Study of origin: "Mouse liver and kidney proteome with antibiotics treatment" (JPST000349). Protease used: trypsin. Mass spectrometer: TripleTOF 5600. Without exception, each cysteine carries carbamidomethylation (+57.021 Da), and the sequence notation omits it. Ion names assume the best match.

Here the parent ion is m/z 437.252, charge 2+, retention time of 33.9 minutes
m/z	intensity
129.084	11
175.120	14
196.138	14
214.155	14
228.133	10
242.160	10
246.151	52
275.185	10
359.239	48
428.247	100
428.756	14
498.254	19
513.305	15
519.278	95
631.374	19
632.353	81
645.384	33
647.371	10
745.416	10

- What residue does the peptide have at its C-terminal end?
  Arginine, written R.

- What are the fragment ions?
  428.25 → precursor-H2O(2+)
519.28 → y4
632.35 → y5
246.15 → y2
359.24 → y3
175.12 → y1
214.16 → a2

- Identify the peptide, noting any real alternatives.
  QLLCLAR (confidence 99%)